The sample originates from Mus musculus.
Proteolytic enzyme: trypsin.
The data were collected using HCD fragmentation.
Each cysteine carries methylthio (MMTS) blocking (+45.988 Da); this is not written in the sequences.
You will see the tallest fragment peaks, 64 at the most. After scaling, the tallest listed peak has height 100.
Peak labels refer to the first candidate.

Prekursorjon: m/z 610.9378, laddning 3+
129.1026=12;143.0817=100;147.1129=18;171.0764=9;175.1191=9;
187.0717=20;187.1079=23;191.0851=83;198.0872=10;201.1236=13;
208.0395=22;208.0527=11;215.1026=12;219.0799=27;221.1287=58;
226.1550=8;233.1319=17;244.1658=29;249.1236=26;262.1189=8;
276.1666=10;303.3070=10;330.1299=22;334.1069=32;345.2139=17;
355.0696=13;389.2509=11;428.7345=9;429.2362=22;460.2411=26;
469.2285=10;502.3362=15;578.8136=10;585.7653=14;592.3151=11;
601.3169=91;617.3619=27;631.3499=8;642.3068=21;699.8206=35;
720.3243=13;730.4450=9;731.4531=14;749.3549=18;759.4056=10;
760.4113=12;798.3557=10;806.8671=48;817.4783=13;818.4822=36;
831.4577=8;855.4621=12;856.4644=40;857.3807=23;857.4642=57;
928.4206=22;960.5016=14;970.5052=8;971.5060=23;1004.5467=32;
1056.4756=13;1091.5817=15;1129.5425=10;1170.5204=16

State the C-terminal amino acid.
That is lysine (K).

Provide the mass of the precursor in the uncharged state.
1829.792 Da, the result of (m/z minus 1.00728) times 3.

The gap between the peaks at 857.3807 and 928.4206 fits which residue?
Gap 71.0399: alanine (A), residue mass 71.0371.

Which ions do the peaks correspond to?
* 147.1129 = y1
* 244.1658 = y2
* 345.2139 = y3
* 460.2411 = y4
* 720.3243 = y6
* 857.3807 = y7
* 928.4206 = y8
* 1056.4756 = y9
* 1170.5204 = y10
* 585.7653 = y10^2
* 642.3068 = y11^2
* 699.8206 = y12^2
* 749.3549 = y13^2
* 806.8671 = y14^2
* 219.0799 = b2
* 334.1069 = b3
* 129.1026 = y1-H2O
* 226.1550 = y2-H2O
* 798.3557 = y14-NH3^2
* 191.0851 = a2
* 330.1299 = int(DVD)

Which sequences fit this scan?
SMDVDLNQAHMEDTPK, probability 0.99